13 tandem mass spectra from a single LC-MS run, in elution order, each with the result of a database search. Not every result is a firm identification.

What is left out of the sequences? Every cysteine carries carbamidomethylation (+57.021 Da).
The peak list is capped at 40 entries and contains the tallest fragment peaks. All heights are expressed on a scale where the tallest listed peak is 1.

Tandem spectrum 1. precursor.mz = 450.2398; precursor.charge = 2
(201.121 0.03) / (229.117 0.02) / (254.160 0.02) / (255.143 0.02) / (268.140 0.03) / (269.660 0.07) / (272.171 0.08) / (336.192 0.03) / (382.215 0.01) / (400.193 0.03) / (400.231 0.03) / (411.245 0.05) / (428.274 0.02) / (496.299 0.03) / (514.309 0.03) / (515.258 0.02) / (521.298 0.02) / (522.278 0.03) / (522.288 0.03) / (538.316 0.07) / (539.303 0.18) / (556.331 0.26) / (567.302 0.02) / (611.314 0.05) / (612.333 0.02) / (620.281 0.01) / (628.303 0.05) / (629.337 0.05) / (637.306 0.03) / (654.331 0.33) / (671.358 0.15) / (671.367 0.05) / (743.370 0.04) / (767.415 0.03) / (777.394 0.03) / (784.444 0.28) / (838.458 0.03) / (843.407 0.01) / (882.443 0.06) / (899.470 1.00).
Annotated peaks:
a2	201.121
b2	229.117
y2-H2O	254.160
y2-NH3	255.143
y2	272.171
int(DQR)	400.193
y3-NH3	411.245
y3	428.274
y4-NH3	539.303
y4	556.331
b5	628.303
y5-NH3	654.331
y5	671.358
y6-NH3	767.415
y6	784.444
precursor	899.470
Rank 1: DIDQRPR
Chance of being right: 99%
Also possible: n/a

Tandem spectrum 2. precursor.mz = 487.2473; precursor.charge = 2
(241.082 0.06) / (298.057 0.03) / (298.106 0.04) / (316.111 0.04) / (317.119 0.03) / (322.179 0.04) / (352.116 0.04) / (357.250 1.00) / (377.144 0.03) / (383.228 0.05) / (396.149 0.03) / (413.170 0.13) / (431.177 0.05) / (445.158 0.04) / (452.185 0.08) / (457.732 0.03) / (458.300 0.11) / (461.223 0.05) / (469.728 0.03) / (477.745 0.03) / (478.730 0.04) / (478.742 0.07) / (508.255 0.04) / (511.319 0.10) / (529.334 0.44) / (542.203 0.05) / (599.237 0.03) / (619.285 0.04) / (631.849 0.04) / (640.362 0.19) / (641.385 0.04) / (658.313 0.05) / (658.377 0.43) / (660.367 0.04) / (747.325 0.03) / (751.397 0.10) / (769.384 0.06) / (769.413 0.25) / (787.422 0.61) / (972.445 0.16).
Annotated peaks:
b3-H2O	298.106
b3	316.111
y3	357.250
int(ATPI)	383.228
int(EEAT)	431.177
b4	445.158
y4	458.300
precursor-NH3^2+	478.730
y5-H2O	511.319
y5	529.334
b6-H2O	599.237
y6-H2O	640.362
y6	658.377
y7-H2O	769.413
y7	787.422
Rank 1: GEEEATPIK
Chance of being right: 99%
Also possible: n/a

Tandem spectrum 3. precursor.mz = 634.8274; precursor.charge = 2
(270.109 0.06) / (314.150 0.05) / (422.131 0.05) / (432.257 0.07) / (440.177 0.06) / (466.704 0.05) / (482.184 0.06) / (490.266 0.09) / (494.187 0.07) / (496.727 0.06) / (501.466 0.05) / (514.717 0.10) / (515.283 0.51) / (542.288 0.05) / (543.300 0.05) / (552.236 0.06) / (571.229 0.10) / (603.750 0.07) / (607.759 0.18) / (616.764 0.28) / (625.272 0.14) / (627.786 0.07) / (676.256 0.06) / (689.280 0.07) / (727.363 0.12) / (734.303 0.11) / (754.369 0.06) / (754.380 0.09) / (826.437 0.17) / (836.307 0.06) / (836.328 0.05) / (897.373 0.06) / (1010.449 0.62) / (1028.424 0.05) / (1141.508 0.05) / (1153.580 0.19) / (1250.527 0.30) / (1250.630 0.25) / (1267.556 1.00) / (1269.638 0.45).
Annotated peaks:
y5	515.283
b5	542.288
y7	727.363
b7	754.369
y8	826.437
Rank 1: EGQKVPDPGDVK
Chance of being right: 90%
Also possible: n/a

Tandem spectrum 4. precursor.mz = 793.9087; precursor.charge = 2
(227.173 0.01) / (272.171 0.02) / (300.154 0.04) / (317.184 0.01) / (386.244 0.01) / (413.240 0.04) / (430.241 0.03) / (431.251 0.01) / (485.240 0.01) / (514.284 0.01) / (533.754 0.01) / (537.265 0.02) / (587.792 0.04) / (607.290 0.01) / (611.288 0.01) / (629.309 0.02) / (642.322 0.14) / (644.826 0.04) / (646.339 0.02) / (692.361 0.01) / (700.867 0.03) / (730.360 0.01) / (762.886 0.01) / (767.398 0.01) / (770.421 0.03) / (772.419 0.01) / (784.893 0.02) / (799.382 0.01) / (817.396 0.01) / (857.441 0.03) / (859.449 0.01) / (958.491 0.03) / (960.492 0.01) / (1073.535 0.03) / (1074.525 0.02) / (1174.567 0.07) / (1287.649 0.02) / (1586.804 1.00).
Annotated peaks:
y2	272.171
b3	300.154
int(TSK)	317.184
b4	413.240
y4	430.241
b5	514.284
y10^2+	537.265
y11^2+	587.792
b6	629.309
y6	642.322
y13-NH3^2+	692.361
y13^2+	700.867
b7	730.360
y7	770.421
precursor-H2O^2+	784.893
b8-H2O	799.382
b8	817.396
y8	857.441
y9	958.491
y10	1073.535
y11	1174.567
y12	1287.649
precursor	1586.804
Rank 1: GEIITDTSKPDGTPR
Chance of being right: 99%
Also possible: n/a

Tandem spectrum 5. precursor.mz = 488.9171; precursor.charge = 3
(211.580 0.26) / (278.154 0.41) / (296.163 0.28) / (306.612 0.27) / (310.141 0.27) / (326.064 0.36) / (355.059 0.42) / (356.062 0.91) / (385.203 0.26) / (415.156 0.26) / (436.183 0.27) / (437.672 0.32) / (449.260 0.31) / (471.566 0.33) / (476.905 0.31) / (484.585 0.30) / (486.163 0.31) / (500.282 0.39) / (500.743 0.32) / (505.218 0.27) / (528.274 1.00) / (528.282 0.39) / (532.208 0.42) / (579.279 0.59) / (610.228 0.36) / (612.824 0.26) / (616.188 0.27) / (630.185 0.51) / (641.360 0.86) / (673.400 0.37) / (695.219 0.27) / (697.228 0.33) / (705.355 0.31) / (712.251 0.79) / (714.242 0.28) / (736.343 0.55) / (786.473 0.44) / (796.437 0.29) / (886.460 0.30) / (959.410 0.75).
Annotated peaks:
y2	278.154
a4	500.282
b4	528.274
y5	579.279
b5	641.360
b8	886.460
Rank 1: LREELSGTVSDMK
Chance of being right: 90%
Also possible: n/a

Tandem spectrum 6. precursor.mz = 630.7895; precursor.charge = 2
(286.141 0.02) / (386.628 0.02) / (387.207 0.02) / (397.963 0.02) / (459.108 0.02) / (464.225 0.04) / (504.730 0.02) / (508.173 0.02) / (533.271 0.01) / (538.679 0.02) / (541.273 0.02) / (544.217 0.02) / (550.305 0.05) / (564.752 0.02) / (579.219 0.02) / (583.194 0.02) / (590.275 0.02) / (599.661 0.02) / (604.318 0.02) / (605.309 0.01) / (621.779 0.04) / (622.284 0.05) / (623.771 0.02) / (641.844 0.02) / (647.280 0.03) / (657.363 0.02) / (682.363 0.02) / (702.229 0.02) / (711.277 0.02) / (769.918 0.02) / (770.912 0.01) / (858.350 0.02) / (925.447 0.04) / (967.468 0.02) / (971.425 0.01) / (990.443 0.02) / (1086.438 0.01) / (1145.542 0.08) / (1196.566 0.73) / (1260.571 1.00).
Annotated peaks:
y4-NH3	533.271
y4	550.305
y8-NH3^2+	564.752
precursor-H2O^2+	621.779
precursor-NH3^2+	622.284
b5-CH4SO	647.280
b5	711.277
b6	858.350
y7-CH4SO	925.447
b7	971.425
b8	1086.438
y8	1145.542
precursor	1260.571
Rank 1: DRM(ox)YEFLDR
Chance of being right: 90%
Also possible: n/a

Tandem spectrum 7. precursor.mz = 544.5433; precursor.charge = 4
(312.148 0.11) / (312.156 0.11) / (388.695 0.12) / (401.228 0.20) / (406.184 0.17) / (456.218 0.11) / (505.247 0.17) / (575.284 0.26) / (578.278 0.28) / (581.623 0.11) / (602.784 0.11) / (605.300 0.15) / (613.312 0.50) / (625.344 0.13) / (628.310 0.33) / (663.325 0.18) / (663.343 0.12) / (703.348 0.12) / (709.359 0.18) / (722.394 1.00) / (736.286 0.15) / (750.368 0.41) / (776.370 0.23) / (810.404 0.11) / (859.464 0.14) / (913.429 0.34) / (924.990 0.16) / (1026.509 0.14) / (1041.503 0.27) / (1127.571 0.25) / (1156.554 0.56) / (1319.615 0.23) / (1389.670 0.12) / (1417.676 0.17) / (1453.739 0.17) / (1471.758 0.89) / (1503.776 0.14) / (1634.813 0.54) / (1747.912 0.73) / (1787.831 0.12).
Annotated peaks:
b3-NH3	312.156
int(PFR)	401.228
int(PGHN)	406.184
int(PFRPD)	613.312
y6	625.344
y7	722.394
int(PFRPDH)	750.368
y8	859.464
b12	1453.739
y13	1471.758
y14	1634.813
y15	1747.912
Rank 1: VQTVLYPFRPDHPGHNVAK
Chance of being right: 90%
Also possible: n/a

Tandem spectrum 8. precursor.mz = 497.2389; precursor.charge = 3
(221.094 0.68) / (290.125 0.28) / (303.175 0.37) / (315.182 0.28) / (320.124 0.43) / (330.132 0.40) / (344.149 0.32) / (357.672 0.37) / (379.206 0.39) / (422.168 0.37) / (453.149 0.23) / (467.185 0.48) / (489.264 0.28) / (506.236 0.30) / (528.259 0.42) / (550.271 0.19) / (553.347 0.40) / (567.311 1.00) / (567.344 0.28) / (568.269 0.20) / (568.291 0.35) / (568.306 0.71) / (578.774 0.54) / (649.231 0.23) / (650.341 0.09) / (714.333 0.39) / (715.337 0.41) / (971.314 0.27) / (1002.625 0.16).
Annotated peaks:
b2	221.094
y3-H2O	315.182
int(DDV)	330.132
int(IDD)	344.149
y6^2+	357.672
y5-NH3	550.271
y5	567.311
y10^2+	578.774
y6-CH4SO	650.341
y6	714.333
Rank 1: GYIDDVIM(ox)PHGTR
Chance of being right: 90%
Also possible: n/a

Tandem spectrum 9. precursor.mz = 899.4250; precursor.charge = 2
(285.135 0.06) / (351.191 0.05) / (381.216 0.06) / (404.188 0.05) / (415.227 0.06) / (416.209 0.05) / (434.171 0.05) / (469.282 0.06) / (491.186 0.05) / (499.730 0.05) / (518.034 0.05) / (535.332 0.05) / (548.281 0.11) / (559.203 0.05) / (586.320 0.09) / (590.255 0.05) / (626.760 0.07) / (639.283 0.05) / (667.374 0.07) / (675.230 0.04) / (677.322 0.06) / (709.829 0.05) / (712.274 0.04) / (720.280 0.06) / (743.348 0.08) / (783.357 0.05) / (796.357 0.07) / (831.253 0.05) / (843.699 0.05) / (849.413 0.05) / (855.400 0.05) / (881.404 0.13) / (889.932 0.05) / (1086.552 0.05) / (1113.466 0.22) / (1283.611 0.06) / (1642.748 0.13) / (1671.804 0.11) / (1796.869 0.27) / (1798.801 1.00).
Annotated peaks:
y5	548.281
b7	586.320
b8-H2O	667.374
y6	677.322
y17-NH3^2+	855.400
y10	1113.466
Rank 1: AGVSSLAVGM(ox)MTEGTTNR
Chance of being right: 30%
Also possible: AGVSSLAVGMM(ox)TEGTTNR (confidence 25%)
Same sequence; the site is what is uncertain.

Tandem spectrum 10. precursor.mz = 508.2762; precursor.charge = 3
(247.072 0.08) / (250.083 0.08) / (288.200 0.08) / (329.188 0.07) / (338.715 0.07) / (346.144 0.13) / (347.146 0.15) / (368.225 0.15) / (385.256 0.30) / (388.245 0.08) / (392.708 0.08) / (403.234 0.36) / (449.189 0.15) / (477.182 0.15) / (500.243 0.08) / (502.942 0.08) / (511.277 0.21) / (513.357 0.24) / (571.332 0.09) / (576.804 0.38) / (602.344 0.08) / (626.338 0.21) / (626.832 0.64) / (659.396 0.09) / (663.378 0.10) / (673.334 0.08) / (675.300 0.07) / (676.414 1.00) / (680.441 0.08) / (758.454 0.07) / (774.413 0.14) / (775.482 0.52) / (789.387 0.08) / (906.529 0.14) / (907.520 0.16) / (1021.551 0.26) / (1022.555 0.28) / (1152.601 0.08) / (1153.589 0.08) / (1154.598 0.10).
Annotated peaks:
y2	288.200
y5^2+	338.715
int(VMD)	346.144
y3-NH3	368.225
y3	385.256
y6^2+	388.245
int(VMDM)	477.182
y8^2+	511.277
y4	513.357
y9^2+	576.804
y10^2+	626.338
y5-NH3	659.396
y5	676.414
y6-NH3	758.454
y6	775.482
y7	906.529
y8	1021.551
y8 13C	1022.555
y9	1152.601
Rank 1: TAVVMDMVYKPLR
Chance of being right: 99%
Also possible: n/a

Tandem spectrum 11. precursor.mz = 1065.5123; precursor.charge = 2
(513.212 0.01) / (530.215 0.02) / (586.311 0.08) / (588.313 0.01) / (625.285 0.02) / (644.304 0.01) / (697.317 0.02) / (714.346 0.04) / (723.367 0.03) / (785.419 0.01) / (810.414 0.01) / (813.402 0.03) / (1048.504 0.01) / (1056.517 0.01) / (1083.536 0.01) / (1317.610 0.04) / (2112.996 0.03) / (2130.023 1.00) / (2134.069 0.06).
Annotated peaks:
b5	530.215
y4	586.311
b6-H2O	625.285
b7-NH3	697.317
b7	714.346
y5	723.367
a8	785.419
y6	810.414
b8	813.402
precursor-H2O^2+	1056.517
y8	1083.536
y10	1317.610
precursor	2130.023
Rank 1: DANTQLAVAYCLSHPQWR
Chance of being right: 90%
Also possible: n/a

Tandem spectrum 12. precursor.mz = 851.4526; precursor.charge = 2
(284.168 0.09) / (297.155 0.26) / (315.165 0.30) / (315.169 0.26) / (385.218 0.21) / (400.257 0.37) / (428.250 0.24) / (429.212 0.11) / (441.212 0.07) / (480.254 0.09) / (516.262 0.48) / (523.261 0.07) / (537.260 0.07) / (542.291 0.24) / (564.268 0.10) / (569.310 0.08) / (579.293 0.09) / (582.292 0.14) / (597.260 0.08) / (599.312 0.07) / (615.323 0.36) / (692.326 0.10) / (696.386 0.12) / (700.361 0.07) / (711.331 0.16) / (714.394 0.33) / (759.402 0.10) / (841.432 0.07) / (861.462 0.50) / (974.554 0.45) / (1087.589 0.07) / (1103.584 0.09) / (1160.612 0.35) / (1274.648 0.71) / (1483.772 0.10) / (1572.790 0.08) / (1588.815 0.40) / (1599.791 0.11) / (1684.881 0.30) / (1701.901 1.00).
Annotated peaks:
y2	284.168
b3-H2O	297.155
b3	315.165
y3	385.218
a4	400.257
b4	428.250
y4	516.262
b5	542.291
b6-NH3	582.292
b6	599.312
y5	615.323
y6-H2O	696.386
b7-NH3	711.331
y6	714.394
b8	841.432
y7	861.462
y8	974.554
b10	1087.589
y9	1103.584
y10	1160.612
y11	1274.648
y13-H2O	1483.772
y14	1588.815
precursor	1701.901
Rank 1: ISNINGELFVVMTHK
Chance of being right: 99%
Also possible: n/a

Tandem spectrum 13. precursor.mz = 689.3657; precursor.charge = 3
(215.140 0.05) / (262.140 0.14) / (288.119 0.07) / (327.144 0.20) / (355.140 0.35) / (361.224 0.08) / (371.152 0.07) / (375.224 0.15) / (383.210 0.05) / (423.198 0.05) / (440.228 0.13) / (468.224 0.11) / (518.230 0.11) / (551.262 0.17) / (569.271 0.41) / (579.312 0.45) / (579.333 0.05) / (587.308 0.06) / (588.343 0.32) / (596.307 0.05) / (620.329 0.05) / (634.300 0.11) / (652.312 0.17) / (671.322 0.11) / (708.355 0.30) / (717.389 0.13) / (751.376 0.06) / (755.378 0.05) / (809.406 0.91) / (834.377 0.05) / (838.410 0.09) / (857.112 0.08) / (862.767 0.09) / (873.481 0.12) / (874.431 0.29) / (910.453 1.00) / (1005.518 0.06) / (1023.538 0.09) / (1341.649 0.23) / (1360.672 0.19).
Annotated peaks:
y3	361.224
y6	588.343
b7-H2O	634.300
b7	652.312
y7	717.389
b8	751.376
b9	838.410
y9	873.481
Rank 1: DSGLAHAVSILEGVEGVAVSR
Chance of being right: 90%
Also possible: n/a

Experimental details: Biological source: Caulobacter vibrioides NA1000. Experimental condition: strain: NA1000; material: whole cells. Protease: trypsin. Instrument for these spectra: timsTOF Pro.